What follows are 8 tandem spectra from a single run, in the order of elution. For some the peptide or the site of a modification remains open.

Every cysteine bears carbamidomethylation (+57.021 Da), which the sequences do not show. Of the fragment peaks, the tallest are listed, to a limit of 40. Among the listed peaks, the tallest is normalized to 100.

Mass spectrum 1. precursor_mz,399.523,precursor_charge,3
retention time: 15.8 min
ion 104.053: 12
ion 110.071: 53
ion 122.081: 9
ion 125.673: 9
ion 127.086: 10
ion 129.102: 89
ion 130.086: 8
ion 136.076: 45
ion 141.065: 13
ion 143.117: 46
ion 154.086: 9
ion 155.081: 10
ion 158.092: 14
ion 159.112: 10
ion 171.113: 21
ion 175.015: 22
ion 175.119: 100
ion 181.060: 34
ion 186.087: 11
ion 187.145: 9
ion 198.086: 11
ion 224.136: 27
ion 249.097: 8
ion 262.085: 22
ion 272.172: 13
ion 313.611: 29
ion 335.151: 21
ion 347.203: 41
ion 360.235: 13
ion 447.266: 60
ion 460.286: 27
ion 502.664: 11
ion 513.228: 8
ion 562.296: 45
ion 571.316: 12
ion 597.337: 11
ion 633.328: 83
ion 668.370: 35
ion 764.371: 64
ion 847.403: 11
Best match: VANM[Oxidation]MADSGKR isolated at M+1 95%
Modifications: oxidation on M4
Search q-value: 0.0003
Residues whose order the peaks leave open: V1-A2, N3-M4, G9-K10
Identified fragments:
ion 104.053: 12 = Imm-M
ion 110.071: 53 = unknown
ion 122.081: 9 = unknown
ion 125.673: 9 = unknown
ion 127.086: 10 = unknown
ion 129.102: 89 = unknown
ion 130.086: 8 = unknown
ion 136.076: 45 = unknown
ion 141.065: 13 = unknown
ion 143.117: 46 = a2
ion 154.086: 9 = unknown
ion 155.081: 10 = unknown
ion 158.092: 14 = y1-NH3
ion 159.112: 10 = unknown
ion 171.113: 21 = b2
ion 175.015: 22 = unknown
ion 175.119: 100 = y1
ion 181.060: 34 = unknown
ion 186.087: 11 = internal AN
ion 187.145: 9 = unknown
ion 198.086: 11 = unknown
ion 224.136: 27 = y4++
ion 249.097: 8 = unknown
ion 262.085: 22 = internal NM[Oxidation]
ion 272.172: 13 = unknown
ion 313.611: 29 = unknown
ion 335.151: 21 = unknown
ion 347.203: 41 = unknown
ion 360.235: 13 = y3
ion 447.266: 60 = y4
ion 460.286: 27 = unknown
ion 502.664: 11 = unknown
ion 513.228: 8 = y9++
ion 562.296: 45 = y5
ion 571.316: 12 = unknown
ion 597.337: 11 = unknown
ion 633.328: 83 = y6
ion 668.370: 35 = unknown
ion 764.371: 64 = y7
ion 847.403: 11 = y8-CH4SO

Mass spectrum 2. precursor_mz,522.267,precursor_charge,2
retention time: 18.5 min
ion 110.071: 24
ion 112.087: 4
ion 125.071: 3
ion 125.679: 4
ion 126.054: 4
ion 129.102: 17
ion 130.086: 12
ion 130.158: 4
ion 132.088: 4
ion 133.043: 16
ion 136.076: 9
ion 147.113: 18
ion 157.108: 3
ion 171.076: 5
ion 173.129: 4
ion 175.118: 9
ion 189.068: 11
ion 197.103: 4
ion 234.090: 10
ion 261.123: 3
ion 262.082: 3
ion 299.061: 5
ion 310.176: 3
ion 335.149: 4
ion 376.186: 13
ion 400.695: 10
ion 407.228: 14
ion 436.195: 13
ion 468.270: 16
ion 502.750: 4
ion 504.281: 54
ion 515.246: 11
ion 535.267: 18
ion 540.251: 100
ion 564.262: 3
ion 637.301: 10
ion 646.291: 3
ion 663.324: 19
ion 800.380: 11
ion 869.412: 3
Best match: RGPGGDPPYK 85%; alternatively anything else 15%
Modifications: none
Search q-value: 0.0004
Residues whose order the peaks leave open: R1-D6
Identified fragments:
ion 110.071: 24 = unknown
ion 112.087: 4 = Imm-R-NH3
ion 125.071: 3 = unknown
ion 125.679: 4 = unknown
ion 126.054: 4 = unknown
ion 129.102: 17 = y1-H2O
ion 130.086: 12 = y1-NH3
ion 130.158: 4 = unknown
ion 132.088: 4 = unknown
ion 133.043: 16 = unknown
ion 136.076: 9 = Imm-Y
ion 147.113: 18 = y1
ion 157.108: 3 = unknown
ion 171.076: 5 = unknown
ion 173.129: 4 = unknown
ion 175.118: 9 = unknown
ion 189.068: 11 = unknown
ion 197.103: 4 = b2-NH3
ion 234.090: 10 = unknown
ion 261.123: 3 = internal PY
ion 262.082: 3 = unknown
ion 299.061: 5 = unknown
ion 310.176: 3 = y2
ion 335.149: 4 = unknown
ion 376.186: 13 = unknown
ion 400.695: 10 = unknown
ion 407.228: 14 = y3
ion 436.195: 13 = unknown
ion 468.270: 16 = unknown
ion 502.750: 4 = unknown
ion 504.281: 54 = y4
ion 515.246: 11 = unknown
ion 535.267: 18 = unknown
ion 540.251: 100 = b6
ion 564.262: 3 = unknown
ion 637.301: 10 = b7
ion 646.291: 3 = unknown
ion 663.324: 19 = unknown
ion 800.380: 11 = unknown
ion 869.412: 3 = y9-H2O

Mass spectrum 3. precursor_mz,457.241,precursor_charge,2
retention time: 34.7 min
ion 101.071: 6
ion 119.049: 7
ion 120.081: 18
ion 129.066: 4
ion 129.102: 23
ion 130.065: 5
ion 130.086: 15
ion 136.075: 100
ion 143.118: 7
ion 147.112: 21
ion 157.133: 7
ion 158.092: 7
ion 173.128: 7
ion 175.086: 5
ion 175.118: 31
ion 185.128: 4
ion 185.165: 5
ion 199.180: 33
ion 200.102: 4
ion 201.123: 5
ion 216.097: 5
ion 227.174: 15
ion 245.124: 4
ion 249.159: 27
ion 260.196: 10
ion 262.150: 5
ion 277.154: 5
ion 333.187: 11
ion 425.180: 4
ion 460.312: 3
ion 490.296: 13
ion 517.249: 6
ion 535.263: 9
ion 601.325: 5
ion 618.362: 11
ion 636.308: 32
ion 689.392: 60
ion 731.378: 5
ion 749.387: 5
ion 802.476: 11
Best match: unknown

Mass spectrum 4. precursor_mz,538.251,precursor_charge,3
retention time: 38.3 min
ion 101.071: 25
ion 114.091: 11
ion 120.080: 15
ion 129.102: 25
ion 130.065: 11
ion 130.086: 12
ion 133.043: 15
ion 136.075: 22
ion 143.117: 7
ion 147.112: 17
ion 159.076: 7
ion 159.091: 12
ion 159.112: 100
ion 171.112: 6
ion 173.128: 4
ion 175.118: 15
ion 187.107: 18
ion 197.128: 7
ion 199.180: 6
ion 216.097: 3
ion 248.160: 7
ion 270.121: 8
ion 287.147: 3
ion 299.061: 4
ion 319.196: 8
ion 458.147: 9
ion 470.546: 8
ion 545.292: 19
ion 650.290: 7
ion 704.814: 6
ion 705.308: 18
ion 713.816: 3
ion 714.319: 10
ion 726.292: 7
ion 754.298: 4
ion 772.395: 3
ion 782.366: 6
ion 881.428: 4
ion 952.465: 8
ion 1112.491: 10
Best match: SVQWCAVSQPEATK, carrying a sodium ion in place of a proton (+21.982 Da) at an undetermined site 90%
Identified fragments:
ion 101.071: 25 = Imm-Q
ion 114.091: 11 = unknown
ion 120.080: 15 = unknown
ion 129.102: 25 = y1-H2O
ion 130.065: 11 = unknown
ion 130.086: 12 = y1-NH3
ion 133.043: 15 = Imm-C(cam)
ion 136.075: 22 = unknown
ion 143.117: 7 = internal AV-CO
ion 147.112: 17 = y1
ion 159.076: 7 = unknown
ion 159.091: 12 = Imm-W
ion 159.112: 100 = a2
ion 171.112: 6 = internal AV
ion 173.128: 4 = unknown
ion 175.118: 15 = unknown
ion 187.107: 18 = b2
ion 197.128: 7 = unknown
ion 199.180: 6 = unknown
ion 216.097: 3 = internal SQ
ion 248.160: 7 = y2
ion 270.121: 8 = unknown
ion 287.147: 3 = unknown
ion 299.061: 4 = unknown
ion 319.196: 8 = y3
ion 458.147: 9 = unknown
ion 470.546: 8 = unknown
ion 545.292: 19 = unknown
ion 650.290: 7 = unknown
ion 704.814: 6 = y12-H2O++
ion 705.308: 18 = y12-NH3++
ion 713.816: 3 = y12++
ion 714.319: 10 = unknown
ion 726.292: 7 = unknown
ion 754.298: 4 = unknown
ion 772.395: 3 = unknown
ion 782.366: 6 = y7
ion 881.428: 4 = y8
ion 952.465: 8 = y9
ion 1112.491: 10 = y10

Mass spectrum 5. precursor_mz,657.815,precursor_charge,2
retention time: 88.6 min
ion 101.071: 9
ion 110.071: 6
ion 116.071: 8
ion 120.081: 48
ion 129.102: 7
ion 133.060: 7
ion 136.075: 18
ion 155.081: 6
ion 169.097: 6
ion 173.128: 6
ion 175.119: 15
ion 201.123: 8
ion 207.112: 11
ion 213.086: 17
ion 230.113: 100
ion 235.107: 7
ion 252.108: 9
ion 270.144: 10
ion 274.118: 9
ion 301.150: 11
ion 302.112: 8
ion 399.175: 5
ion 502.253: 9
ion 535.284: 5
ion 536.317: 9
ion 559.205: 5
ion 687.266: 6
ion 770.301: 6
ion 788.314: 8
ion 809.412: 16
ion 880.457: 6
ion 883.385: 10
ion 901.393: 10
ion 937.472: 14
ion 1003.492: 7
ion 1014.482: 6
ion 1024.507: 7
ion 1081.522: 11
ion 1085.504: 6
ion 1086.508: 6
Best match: GGHFCGATLIAPN 99%
Modifications: only the fixed ones
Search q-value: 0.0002
Residues whose order the peaks leave open: G1-H3, G6-A7
Identified fragments:
ion 101.071: 9 = unknown
ion 110.071: 6 = Imm-H
ion 116.071: 8 = unknown
ion 120.081: 48 = Imm-F
ion 129.102: 7 = unknown
ion 133.060: 7 = y1
ion 136.075: 18 = unknown
ion 155.081: 6 = unknown
ion 169.097: 6 = internal AP
ion 173.128: 6 = unknown
ion 175.119: 15 = unknown
ion 201.123: 8 = unknown
ion 207.112: 11 = unknown
ion 213.086: 17 = y2-NH3
ion 230.113: 100 = y2
ion 235.107: 7 = unknown
ion 252.108: 9 = b3
ion 270.144: 10 = unknown
ion 274.118: 9 = unknown
ion 301.150: 11 = y3
ion 302.112: 8 = unknown
ion 399.175: 5 = b4
ion 502.253: 9 = unknown
ion 535.284: 5 = unknown
ion 536.317: 9 = unknown
ion 559.205: 5 = b5
ion 687.266: 6 = b7
ion 770.301: 6 = b8-H2O
ion 788.314: 8 = b8
ion 809.412: 16 = unknown
ion 880.457: 6 = unknown
ion 883.385: 10 = b9-H2O
ion 901.393: 10 = b9
ion 937.472: 14 = unknown
ion 1003.492: 7 = unknown
ion 1014.482: 6 = b10
ion 1024.507: 7 = unknown
ion 1081.522: 11 = unknown
ion 1085.504: 6 = b11
ion 1086.508: 6 = b11 isotope

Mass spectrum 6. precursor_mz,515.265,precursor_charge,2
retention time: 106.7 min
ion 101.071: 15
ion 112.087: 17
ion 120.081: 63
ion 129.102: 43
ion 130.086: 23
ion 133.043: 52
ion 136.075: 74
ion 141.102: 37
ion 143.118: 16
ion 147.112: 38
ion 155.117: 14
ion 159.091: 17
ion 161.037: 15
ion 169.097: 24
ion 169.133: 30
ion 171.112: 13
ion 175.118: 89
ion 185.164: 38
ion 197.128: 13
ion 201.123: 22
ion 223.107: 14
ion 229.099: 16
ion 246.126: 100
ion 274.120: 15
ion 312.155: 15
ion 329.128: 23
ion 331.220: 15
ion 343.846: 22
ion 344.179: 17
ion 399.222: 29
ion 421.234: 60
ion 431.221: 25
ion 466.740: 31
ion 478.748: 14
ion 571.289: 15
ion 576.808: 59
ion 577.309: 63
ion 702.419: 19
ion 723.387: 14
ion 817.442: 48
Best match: PACIAGERR 99%
Modifications: only the fixed ones
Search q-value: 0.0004
Residues whose order the peaks leave open: I4-E7
Identified fragments:
ion 101.071: 15 = unknown
ion 112.087: 17 = Imm-R-NH3
ion 120.081: 63 = unknown
ion 129.102: 43 = unknown
ion 130.086: 23 = unknown
ion 133.043: 52 = Imm-C(cam)
ion 136.075: 74 = unknown
ion 141.102: 37 = a2
ion 143.118: 16 = unknown
ion 147.112: 38 = unknown
ion 155.117: 14 = unknown
ion 159.091: 17 = unknown
ion 161.037: 15 = unknown
ion 169.097: 24 = b2
ion 169.133: 30 = unknown
ion 171.112: 13 = unknown
ion 175.118: 89 = y1
ion 185.164: 38 = unknown
ion 197.128: 13 = unknown
ion 201.123: 22 = unknown
ion 223.107: 14 = unknown
ion 229.099: 16 = unknown
ion 246.126: 100 = unknown
ion 274.120: 15 = unknown
ion 312.155: 15 = unknown
ion 329.128: 23 = b3
ion 331.220: 15 = y2
ion 343.846: 22 = unknown
ion 344.179: 17 = unknown
ion 399.222: 29 = unknown
ion 421.234: 60 = unknown
ion 431.221: 25 = y7++
ion 466.740: 31 = y8++
ion 478.748: 14 = unknown
ion 571.289: 15 = y5-NH3
ion 576.808: 59 = unknown
ion 577.309: 63 = unknown
ion 702.419: 19 = unknown
ion 723.387: 14 = unknown
ion 817.442: 48 = unknown

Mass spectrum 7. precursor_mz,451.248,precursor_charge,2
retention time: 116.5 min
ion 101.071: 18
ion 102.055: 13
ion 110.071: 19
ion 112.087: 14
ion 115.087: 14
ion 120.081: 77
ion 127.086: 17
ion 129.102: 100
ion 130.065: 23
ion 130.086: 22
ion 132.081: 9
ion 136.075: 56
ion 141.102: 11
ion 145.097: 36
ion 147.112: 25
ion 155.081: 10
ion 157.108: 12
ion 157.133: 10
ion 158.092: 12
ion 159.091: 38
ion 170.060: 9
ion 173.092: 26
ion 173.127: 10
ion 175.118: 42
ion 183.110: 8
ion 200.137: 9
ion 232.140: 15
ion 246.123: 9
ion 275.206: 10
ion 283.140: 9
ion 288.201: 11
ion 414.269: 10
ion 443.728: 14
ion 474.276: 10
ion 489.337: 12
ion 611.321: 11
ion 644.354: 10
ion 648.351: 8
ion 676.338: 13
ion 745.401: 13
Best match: GVWVN[Deamidated]GLR 35%; alternatively anything else 65%
Identified fragments:
ion 101.071: 18 = unknown
ion 102.055: 13 = unknown
ion 110.071: 19 = unknown
ion 112.087: 14 = Imm-R-NH3
ion 115.087: 14 = unknown
ion 120.081: 77 = unknown
ion 127.086: 17 = unknown
ion 129.102: 100 = a2
ion 130.065: 23 = unknown
ion 130.086: 22 = unknown
ion 132.081: 9 = unknown
ion 136.075: 56 = unknown
ion 141.102: 11 = unknown
ion 145.097: 36 = unknown
ion 147.112: 25 = unknown
ion 155.081: 10 = unknown
ion 157.108: 12 = y1-H2O
ion 157.133: 10 = unknown
ion 158.092: 12 = y1-NH3
ion 159.091: 38 = Imm-W
ion 170.060: 9 = unknown
ion 173.092: 26 = unknown
ion 173.127: 10 = unknown
ion 175.118: 42 = y1
ion 183.110: 8 = unknown
ion 200.137: 9 = unknown
ion 232.140: 15 = unknown
ion 246.123: 9 = unknown
ion 275.206: 10 = unknown
ion 283.140: 9 = unknown
ion 288.201: 11 = y2
ion 414.269: 10 = unknown
ion 443.728: 14 = unknown
ion 474.276: 10 = unknown
ion 489.337: 12 = unknown
ion 611.321: 11 = unknown
ion 644.354: 10 = unknown
ion 648.351: 8 = unknown
ion 676.338: 13 = unknown
ion 745.401: 13 = y6

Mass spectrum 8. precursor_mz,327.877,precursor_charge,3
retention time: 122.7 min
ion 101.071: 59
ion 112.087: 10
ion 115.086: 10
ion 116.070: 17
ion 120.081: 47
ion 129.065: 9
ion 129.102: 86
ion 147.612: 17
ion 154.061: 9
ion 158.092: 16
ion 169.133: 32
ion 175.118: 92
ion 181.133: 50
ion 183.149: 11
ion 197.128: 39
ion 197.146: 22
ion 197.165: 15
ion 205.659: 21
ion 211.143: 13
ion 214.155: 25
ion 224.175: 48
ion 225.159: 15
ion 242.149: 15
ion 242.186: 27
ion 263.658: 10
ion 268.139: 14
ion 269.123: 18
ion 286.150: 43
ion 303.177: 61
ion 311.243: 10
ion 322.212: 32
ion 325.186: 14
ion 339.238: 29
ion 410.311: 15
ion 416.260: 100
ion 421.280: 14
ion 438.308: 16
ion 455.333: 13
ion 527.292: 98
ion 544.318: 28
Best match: KLPVQLQR 99%
Modifications: none
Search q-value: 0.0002
Residues whose order the peaks leave open: K1-L2
Identified fragments:
ion 101.071: 59 = Imm-Q
ion 112.087: 10 = Imm-R-NH3
ion 115.086: 10 = unknown
ion 116.070: 17 = unknown
ion 120.081: 47 = unknown
ion 129.065: 9 = unknown
ion 129.102: 86 = unknown
ion 147.612: 17 = unknown
ion 154.061: 9 = unknown
ion 158.092: 16 = y1-NH3
ion 169.133: 32 = internal PV-CO
ion 175.118: 92 = y1
ion 181.133: 50 = unknown
ion 183.149: 11 = unknown
ion 197.128: 39 = internal PV
ion 197.146: 22 = unknown
ion 197.165: 15 = unknown
ion 205.659: 21 = unknown
ion 211.143: 13 = b4-NH3++
ion 214.155: 25 = internal QL-CO
ion 224.175: 48 = b2-H2O
ion 225.159: 15 = b2-NH3
ion 242.149: 15 = internal QL
ion 242.186: 27 = b2
ion 263.658: 10 = unknown
ion 268.139: 14 = unknown
ion 269.123: 18 = unknown
ion 286.150: 43 = y2-NH3
ion 303.177: 61 = y2
ion 311.243: 10 = a3
ion 322.212: 32 = b3-NH3
ion 325.186: 14 = internal PVQ
ion 339.238: 29 = b3
ion 410.311: 15 = a4
ion 416.260: 100 = y3
ion 421.280: 14 = b4-NH3
ion 438.308: 16 = b4
ion 455.333: 13 = unknown
ion 527.292: 98 = y4-NH3
ion 544.318: 28 = y4

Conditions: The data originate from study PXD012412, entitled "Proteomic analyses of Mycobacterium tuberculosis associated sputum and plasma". Species in the dataset: Mycobacterium tuberculosis and Homo sapiens. Recorded for this sample: extract: FASP tryptic digest. For digestion, trypsin was used. Instrument used: Q Exactive. Fragmentation used: HCD.